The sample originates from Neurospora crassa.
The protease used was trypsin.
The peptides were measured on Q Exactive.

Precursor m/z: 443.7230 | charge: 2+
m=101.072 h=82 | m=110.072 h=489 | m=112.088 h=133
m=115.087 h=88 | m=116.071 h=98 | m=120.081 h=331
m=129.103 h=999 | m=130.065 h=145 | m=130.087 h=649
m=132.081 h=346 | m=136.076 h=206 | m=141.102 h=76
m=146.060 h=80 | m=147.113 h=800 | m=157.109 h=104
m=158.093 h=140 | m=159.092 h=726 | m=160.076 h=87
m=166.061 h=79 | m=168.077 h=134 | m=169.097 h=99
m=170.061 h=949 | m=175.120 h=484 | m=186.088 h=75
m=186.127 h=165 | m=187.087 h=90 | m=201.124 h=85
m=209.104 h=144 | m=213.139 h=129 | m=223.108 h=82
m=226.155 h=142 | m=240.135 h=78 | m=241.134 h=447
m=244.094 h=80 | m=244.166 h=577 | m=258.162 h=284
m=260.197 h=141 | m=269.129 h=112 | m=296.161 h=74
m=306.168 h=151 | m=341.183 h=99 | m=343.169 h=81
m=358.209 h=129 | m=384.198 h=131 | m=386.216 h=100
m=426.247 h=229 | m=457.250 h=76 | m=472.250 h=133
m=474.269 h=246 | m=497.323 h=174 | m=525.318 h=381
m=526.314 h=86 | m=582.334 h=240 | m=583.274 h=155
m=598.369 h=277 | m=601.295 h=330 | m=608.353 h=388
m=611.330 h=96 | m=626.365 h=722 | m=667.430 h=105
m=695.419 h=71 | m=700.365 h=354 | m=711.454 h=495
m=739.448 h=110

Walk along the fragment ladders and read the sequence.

The 2+ precursor ion, m/z 443.7230, has neutral mass 885.431 Da.

The y ladder begins at 19.018 (water plus a proton) and is read from the C-terminus:
y1 147.113: +128.095 = K
y2 244.166: +97.053 = P
y3 358.209: +114.043 = N
y4 472.250: +114.041 = N
y5 601.295: +129.045 = E
y6 700.365: +99.070 = V
From the last y ion up to MH+: 186.07 = W

Peptide match WVENNPK; calc. mass 885.434 Da.

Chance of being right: 0.99
Annotation: [(129.103, "y1-H2O"), (130.087, "y1-NH3"), (147.113, "y1"), (159.092, "W immonium"), (226.155, "y2-H2O"), (244.166, "y2"), (258.162, "a2"), (341.183, "y3-NH3"), (358.209, "y3"), (472.250, "y4"), (601.295, "y5"), (700.365, "y6")]